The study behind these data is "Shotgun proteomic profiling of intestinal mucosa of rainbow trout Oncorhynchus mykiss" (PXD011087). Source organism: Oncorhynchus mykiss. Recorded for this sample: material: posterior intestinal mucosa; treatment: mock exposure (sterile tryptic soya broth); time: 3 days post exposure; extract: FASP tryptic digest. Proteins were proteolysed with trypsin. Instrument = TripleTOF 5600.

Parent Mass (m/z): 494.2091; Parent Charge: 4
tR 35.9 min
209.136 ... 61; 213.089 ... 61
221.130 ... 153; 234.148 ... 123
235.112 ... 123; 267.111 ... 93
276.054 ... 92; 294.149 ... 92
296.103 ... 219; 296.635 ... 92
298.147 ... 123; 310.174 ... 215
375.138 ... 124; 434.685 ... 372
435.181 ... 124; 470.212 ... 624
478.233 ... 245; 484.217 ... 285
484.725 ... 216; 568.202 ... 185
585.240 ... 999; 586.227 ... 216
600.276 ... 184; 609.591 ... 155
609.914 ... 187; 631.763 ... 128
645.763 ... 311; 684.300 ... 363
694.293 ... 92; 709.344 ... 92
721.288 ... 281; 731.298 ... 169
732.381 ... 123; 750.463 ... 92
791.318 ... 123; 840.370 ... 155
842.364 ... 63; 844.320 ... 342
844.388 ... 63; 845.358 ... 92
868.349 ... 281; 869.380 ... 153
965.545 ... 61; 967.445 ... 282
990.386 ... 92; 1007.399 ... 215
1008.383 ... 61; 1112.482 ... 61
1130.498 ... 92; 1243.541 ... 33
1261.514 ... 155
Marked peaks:
  310.174 y2 +YK
  470.212 y3 +C[Carbamidomethyl]
  585.240 y4 +D
  684.300 y5 +V
  844.320 y6 +C[Carbamidomethyl]
  1007.399 y7 +Y
  1243.541 y9 +HV
  609.591 y14^3
  731.298 b6
  868.349 b7 +H
  434.685 b7^2
  967.445 b8 +V
  484.217 b8^2
  1130.498 b9 +Y
  645.763 b10^2 +C[Carbamidomethyl]
  609.914 b14^3
  568.202 y4-17
  990.386 y7-17
  1112.482 b9-18
  221.130 a2
  840.370 a7
  267.111 HE internal
Proposed peptide: FTSHEEHVYC[Carbamidomethyl]VDC[Carbamidomethyl]YK 0.99
Stretches of unproven order: T2-E6